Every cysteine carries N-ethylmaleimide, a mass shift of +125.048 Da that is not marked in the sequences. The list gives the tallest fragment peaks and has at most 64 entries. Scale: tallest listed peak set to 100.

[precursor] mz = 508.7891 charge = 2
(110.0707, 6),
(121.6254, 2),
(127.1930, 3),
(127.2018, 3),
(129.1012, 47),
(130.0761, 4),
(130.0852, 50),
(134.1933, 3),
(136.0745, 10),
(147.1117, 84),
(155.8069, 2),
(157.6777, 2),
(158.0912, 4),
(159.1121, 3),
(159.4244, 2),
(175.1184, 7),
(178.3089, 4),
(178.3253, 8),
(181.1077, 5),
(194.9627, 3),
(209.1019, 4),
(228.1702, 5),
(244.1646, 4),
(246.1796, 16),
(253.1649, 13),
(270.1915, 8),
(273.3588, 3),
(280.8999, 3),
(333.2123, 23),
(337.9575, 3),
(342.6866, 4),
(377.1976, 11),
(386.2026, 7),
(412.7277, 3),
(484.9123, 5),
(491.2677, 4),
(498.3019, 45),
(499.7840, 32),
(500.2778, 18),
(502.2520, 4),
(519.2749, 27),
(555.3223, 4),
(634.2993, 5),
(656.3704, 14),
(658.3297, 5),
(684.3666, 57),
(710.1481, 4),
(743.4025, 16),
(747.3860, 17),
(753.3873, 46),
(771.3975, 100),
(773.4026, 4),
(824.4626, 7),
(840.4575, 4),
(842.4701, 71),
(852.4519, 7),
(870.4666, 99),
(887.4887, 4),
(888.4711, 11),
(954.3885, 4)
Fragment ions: 147.11 [y1] | 246.18 [y2] | 333.21 [y3] | 519.27 [y5] | 634.30 [y6] | 747.39 [y7] | 270.19 [b2] | 498.30 [b4] | 555.32 [b5] | 684.37 [b6] | 342.69 [b6^2] | 771.40 [b7] | 386.20 [b7^2] | 870.47 [b8] | 129.10 [y1-H2O] | 130.09 [y1-NH3] | 228.17 [y2-H2O] | 502.25 [y5-NH3] | 253.16 [b2-NH3] | 753.39 [b7-H2O] | 377.20 [b7-H2O^2] | 852.45 [b8-H2O] | 656.37 [a6] | 743.40 [a7] | 842.47 [a8] | 499.78 [precursor-H2O^2] | 500.28 [precursor-NH3^2]
Likeliest peptide: IRIDGESVK
Assignment confidence: 0.99
Calculated mass: 1015.5662 Da
Precursor error: -2.5 ppm
Intensity explained: 85%
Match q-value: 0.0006
Residues whose order the peaks leave open: I1-R2

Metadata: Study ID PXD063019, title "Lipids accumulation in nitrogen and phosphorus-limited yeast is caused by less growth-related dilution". Species listed for the study: Yarrowia lipolytica and Rhodotorula toruloides. Digested with trypsin. The fragmentation method was HCD.